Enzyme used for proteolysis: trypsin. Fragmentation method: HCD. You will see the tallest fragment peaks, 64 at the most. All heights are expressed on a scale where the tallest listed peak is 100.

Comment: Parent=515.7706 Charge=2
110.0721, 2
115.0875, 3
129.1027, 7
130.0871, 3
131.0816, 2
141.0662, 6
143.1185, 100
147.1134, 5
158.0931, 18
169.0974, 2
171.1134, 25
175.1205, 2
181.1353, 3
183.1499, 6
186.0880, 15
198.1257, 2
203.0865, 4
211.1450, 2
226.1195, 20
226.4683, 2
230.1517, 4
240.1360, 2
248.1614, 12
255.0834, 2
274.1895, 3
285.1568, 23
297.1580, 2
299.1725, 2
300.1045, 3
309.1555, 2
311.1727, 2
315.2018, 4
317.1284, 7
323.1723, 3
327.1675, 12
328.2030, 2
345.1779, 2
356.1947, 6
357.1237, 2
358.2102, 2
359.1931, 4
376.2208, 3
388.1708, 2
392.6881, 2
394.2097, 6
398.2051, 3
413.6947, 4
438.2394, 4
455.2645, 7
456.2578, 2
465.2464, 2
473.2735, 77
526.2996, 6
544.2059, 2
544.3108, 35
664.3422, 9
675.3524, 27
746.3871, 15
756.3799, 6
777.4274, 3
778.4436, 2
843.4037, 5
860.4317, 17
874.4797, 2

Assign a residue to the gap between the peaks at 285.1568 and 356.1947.
The gap equals 71.0379 and corresponds to alanine (A), which has a residue mass of 71.0371.

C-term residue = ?
K = lysine.

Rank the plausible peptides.
GINAMAPQTK
Confidence: very high

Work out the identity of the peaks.
129.10 is y1-H2O, 130.09 is y1-NH3, 143.12 is a2, 147.11 is y1, 158.09 is int. NA-CO, 169.10 is int. AP, 171.11 is b2, 186.09 is int. NA, 198.13 is int. PQ-CO, 203.09 is int. AM, 226.12 is int. PQ, 230.15 is y2-H2O, 248.16 is y2, 285.16 is b3, 297.16 is int. APQ, 299.17 is int. INA, 309.16 is int. PQT-H2O, 317.13 is int. NAM, 327.17 is int. PQT, 356.19 is b4, 358.21 is y3-H2O, 359.19 is y3-NH3, 376.22 is y3, 398.21 is int. APQT, 455.26 is y4-H2O, 473.27 is y4, 526.30 is y5-H2O, 544.31 is y5, 675.35 is y6, 746.39 is y7, 843.40 is y8-NH3, 860.43 is y8

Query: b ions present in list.
b2, b3 and b4.

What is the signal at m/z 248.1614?
At m/z 248.1614: y2, corresponding to the last 2 residues (TK), charge 1+.

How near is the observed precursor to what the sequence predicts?
The error is -1.0 ppm relative to the theoretical m/z of 515.7711.

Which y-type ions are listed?
y1, y2, y3, y4, y5, y6, y7 and y8.